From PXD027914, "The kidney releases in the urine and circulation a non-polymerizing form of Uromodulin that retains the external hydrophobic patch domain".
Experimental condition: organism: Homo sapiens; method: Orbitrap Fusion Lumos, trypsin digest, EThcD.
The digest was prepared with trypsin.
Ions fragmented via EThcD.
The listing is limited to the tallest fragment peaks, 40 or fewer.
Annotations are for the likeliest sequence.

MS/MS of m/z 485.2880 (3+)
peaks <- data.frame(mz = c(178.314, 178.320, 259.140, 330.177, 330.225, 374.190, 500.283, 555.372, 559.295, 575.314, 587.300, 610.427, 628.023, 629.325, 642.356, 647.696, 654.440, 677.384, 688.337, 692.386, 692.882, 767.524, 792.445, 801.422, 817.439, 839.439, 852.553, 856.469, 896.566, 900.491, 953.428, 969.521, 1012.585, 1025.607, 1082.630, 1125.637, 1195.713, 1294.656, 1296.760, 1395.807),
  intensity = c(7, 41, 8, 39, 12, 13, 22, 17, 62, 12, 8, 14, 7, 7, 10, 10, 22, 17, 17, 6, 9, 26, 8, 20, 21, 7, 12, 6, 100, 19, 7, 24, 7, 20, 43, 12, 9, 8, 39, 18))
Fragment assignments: 575.314 y5, 817.439 y7, 559.295 z5, 688.337 z6, 801.422 z7, 900.491 z8, 1125.637 z10, 330.225 c3, 555.372 c5, 654.440 c6, 767.524 c7, 896.566 c8, 1025.607 c9, 1082.630 c10, 1195.713 c11, 1296.760 c12, 259.140 y2-NH3
Top candidate: RGVKPVLEEGLTR
Estimated confidence: very high
Elemental formula: C63H112N20O19; Explained intensity: 60%; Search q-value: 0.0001; Measured neutral mass: 1452.842 Da; Order not fixed by the main ion series: R1-V3, K4-P5